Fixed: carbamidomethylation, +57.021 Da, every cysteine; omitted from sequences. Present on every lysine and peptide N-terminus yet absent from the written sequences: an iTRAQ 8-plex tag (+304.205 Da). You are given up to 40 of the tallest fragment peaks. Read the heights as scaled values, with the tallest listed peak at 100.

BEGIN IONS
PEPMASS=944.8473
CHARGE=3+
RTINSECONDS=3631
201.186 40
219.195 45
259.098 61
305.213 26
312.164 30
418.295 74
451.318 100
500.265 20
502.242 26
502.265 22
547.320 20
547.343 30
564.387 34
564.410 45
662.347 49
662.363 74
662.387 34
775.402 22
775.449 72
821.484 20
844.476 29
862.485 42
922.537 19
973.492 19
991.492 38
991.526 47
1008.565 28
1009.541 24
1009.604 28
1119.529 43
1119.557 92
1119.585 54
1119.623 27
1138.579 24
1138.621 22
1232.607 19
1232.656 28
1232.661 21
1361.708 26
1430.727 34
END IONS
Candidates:
1) IEDISEQLESFVESTQELK (firm)
Modified residues: only the fixed ones | Molecular formula: C110[13C]14H202N28[15N]2O44 | Matched intensity: 47% | Observed mass: 2831.520 Da | Order not shown by the fragments: S10-V12, E13-S14, T15-E17
Annotation: y(1) (451.318); y(2) (564.410); y(5) (922.537); y(7) (1138.621); b(1) (418.295); b(2) (547.343); b(3) (662.363); b(4) (775.449); b(5) (862.485); b(6) (991.526); b(7) (1119.585); b(8) (1232.661); b(9) (1361.708); b(5)-18 (844.476); b(10)-18 (1430.727); tag ion (305.213)

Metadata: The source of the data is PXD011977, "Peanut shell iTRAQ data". Biological source: Arachis hypogaea. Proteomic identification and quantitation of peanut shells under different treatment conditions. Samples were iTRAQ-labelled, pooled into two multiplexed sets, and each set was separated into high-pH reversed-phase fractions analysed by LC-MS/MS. Conditions of this sample: run type: fraction series; material: shell; extract: high-pH reversed-phase peptide fraction; itraq channels: mixed treatment conditions. Peptides were generated by digestion with trypsin. MS instrument: TripleTOF 5600.